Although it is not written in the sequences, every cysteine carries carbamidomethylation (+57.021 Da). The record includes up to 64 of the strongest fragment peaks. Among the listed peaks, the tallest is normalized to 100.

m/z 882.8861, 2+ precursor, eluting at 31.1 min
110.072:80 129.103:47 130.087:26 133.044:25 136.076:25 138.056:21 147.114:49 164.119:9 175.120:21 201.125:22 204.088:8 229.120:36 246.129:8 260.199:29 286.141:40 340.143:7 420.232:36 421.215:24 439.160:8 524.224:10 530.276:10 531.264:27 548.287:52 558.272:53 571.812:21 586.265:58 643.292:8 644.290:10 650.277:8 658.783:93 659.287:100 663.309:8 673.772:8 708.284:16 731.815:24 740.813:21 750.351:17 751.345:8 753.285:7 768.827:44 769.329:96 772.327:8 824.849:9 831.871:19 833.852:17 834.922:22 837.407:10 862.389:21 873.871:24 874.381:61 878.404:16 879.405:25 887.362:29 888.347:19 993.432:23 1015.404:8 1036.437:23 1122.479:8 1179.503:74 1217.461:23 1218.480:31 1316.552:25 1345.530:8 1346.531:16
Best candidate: VEGYHGEDQSDQCLK - 99%
PTMs: only the fixed ones | Calculated mass: 1763.7421 Da | Intensity explained: 70% | Bond coverage: 13 of 14 | Protein: Methylcrotonoyl-CoA carboxylase subunit alpha, mitochondrial (MCCC1, Q96RQ3) | Position in protein: 178-192 | Taxon: Homo sapiens | Observed mass: 1763.758 Da
Assignments: 110.07 immonium H; 129.10 y_1-H2O; 130.09 y_1-NH3; 133.04 immonium C(cam); 136.08 immonium Y; 147.11 y_1; 201.13 a_2; 229.12 b_2; 260.20 y_2; 286.14 b_3; 420.23 y_3; 439.16 HGED internal; 530.28 y_4-H2O; 531.26 y_4-NH3; 548.29 y_4; 558.27 a_5; 586.27 b_5; 643.29 b_6; 650.28 y_11-NH3^2; 658.78 y_11^2; 659.29 y_11^2 iso1; 663.31 y_5; 750.35 y_6; 753.29 b_13^2; 768.83 y_13^2; 772.33 b_7; 873.87 parent-H2O^2; 874.38 parent-NH3^2; 878.40 y_7; 887.36 b_8; 993.43 y_8; 1015.40 b_9; 1122.48 y_9; 1179.50 y_10; 1217.46 b_11; 1316.55 y_11; 1345.53 b_12

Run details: organism=Homo sapiens. The sample: method: Q Exactive, LC-MS/MS. Fragmentation used: HCD.